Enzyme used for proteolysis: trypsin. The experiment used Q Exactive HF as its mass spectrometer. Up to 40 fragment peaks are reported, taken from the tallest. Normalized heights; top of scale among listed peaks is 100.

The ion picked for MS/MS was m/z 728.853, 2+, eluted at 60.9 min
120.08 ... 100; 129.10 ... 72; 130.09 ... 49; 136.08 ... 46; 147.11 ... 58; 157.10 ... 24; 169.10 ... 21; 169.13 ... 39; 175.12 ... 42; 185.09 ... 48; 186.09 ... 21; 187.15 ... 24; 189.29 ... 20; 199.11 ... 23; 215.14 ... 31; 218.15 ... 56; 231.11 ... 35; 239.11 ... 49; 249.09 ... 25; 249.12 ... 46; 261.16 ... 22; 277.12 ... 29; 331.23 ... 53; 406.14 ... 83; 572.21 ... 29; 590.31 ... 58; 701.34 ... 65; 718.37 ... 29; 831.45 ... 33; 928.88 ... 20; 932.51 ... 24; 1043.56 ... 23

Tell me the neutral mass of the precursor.
Subtract 1.00728 from the m/z and multiply the result by 2: 1455.691 Da.

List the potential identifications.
{"EFM[+15.9949]TTLQSGDLAK": "99%"}

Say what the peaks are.
immonium F (120.08), b3-H2O (406.14), y1-H2O (129.10), y7-NH3 (701.34), y1 (147.11), y6 (590.31), y2 (218.15), y3 (331.23), y1-NH3 (130.09), a2 (249.12), y8 (831.45), internal-TL (215.14), y7 (718.37), b2 (277.12), y9 (932.51)